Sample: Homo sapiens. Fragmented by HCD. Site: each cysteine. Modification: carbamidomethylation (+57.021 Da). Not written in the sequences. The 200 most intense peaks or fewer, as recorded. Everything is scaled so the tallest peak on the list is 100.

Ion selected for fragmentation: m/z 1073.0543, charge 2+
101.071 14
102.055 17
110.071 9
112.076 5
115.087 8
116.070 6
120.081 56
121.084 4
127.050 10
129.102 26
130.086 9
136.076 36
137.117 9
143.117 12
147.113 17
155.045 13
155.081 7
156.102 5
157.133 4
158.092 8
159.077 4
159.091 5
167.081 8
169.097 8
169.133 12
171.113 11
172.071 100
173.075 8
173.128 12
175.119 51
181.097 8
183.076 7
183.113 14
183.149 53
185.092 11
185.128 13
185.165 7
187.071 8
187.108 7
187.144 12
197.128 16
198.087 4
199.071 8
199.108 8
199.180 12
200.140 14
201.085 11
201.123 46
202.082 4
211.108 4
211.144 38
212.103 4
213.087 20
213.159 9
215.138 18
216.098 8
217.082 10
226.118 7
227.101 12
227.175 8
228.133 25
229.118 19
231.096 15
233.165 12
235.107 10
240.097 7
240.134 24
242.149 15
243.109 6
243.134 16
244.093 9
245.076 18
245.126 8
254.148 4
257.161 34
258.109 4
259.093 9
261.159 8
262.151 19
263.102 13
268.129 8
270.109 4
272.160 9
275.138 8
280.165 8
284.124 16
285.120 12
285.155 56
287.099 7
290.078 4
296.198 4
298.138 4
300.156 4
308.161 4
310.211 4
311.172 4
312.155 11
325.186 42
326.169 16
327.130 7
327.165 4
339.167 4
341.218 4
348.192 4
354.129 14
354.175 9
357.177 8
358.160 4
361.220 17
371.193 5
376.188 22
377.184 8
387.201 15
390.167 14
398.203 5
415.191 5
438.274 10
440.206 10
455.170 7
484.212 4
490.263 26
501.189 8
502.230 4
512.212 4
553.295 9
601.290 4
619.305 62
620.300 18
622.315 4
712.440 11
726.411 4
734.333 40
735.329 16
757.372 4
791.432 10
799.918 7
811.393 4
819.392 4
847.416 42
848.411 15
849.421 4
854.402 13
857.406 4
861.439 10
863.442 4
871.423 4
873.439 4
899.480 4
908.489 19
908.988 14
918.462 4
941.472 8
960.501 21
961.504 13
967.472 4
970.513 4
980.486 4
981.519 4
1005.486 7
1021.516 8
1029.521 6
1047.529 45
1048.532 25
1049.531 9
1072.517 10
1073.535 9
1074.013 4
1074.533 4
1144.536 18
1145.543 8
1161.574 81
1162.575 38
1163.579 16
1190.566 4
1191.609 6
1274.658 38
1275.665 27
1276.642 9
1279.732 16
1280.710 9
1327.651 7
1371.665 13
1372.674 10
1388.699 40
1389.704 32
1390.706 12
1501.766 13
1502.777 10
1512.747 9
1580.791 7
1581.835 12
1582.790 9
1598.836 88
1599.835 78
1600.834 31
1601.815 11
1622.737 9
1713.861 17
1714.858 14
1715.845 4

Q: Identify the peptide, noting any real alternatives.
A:
- GNIFDPLNLNSLLDEEVSR 99%

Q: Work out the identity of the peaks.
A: 102.055 immonium E, 120.081 immonium F, 121.084 immonium F M+1, 155.045 b2-17, 158.092 y1-17, 169.097 int. VS-18, 172.071 b2, 173.075 b2 M+1, 173.128 int. SL-28, 175.119 y1, 183.113 int. SL-18, 183.149 int. PL-28, 185.092 int. DP-28, 187.108 int. VS, 199.180 int. LL-28, 200.140 int. NI-28, 201.123 int. SL, 202.082 int. NS, 211.144 int. PL, 213.087 int. DP, 217.082 int. DE-28, 227.175 int. LL, 228.133 int. NI, 229.118 int. LD, 231.096 int. EE-28, 233.165 int. IF-28, 235.107 int. FD-28, 245.076 int. DE, 245.126 y2-17, 257.161 a3, 259.093 int. EE, 261.159 int. IF, 262.151 y2, 263.102 int. FD, 268.129 b3-17, 285.155 b3, 325.186 int. PLN, 326.169 int. DPL, 341.218 int. LNL, 358.160 int. LDE, 361.220 y3, 376.188 int. IFD, 438.274 int. PLNL, 490.263 y4, 601.290 y5-18, 619.305 y5, 734.333 y6, 799.918 y14^2+, 847.416 y7, 854.402 b8-17, 871.423 b8, 960.501 y8, 961.504 y8 M+1, 1029.521 y9-18, 1047.529 y9, 1048.532 y9 M+1, 1049.531 y9 M+2, 1161.574 y10, 1162.575 y10 M+1, 1163.579 y10 M+2, 1274.658 y11, 1275.665 y11 M+1, 1371.665 y12-17, 1372.674 y12-17 M+1, 1388.699 y12, 1389.704 y12 M+1, 1390.706 y12 M+2, 1598.836 y14, 1599.835 y14 M+1, 1600.834 y14 M+2, 1713.861 y15, 1714.858 y15 M+1